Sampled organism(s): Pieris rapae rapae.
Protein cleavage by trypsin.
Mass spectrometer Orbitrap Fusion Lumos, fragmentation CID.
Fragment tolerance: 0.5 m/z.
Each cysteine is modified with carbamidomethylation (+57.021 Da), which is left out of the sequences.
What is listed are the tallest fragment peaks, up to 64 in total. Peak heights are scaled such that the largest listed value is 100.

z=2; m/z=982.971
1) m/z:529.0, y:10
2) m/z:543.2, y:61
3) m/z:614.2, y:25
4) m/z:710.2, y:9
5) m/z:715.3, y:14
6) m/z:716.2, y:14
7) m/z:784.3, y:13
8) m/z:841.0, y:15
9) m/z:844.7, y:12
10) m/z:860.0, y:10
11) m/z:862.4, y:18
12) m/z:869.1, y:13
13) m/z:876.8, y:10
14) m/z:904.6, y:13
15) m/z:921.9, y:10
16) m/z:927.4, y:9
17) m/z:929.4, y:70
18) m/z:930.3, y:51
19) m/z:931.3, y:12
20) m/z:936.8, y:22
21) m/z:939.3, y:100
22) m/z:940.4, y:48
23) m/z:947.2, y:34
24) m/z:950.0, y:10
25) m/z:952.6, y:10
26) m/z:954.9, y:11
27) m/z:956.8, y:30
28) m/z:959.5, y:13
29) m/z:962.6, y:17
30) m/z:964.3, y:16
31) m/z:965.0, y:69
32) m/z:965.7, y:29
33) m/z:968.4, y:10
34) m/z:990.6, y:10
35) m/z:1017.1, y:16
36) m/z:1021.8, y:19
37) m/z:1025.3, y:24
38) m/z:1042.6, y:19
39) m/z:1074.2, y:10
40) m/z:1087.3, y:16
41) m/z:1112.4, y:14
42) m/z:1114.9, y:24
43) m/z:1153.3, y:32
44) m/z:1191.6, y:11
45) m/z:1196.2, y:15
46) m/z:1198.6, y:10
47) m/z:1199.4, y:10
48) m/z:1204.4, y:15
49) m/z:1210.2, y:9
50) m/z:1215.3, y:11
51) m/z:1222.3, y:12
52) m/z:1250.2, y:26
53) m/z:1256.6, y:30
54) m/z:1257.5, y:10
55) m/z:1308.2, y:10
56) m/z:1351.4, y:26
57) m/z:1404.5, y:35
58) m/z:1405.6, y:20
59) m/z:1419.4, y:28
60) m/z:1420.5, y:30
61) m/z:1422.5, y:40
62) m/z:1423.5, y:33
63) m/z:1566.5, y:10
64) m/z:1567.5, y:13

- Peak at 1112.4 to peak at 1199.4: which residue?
  Here the gap is 87.0, a match for serine (S) with its residue mass of 87.0.

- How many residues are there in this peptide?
  18 residues long.

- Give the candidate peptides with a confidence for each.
  DIGLFYGSSYFTAPDGVR
Probability: 99%

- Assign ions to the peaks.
  543.2: y5+, 614.2: y6+, 710.2: y13++, 715.3: y7+, 862.4: y8+, 1025.3: y9+, 1112.4: y10+, 1199.4: y11+, 1250.2: b11+, 1256.6: y12+, 1257.5: y12+ iso1, 1351.4: b12+, 1404.5: b13-H2O+, 1405.6: b13-H2O+ iso1, 1419.4: y13+, 1420.5: y13+ iso1, 1422.5: b13+, 1423.5: b13+ iso1, 1566.5: y14+

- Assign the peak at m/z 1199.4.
  Ion: y11+. m/z: 1199.4. Corresponds to the last 11 residues (SSYFTAPDGVR), charge 1+.

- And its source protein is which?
  Beta-ureidopropionase (PIBRA_LOCUS4088, A0A9P0X736, Pieris brassicae), residues 311 to 328; number of other genes with the same peptide: 1.

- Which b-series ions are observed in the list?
  b11, b12 and b13.

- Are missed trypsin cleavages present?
  None present.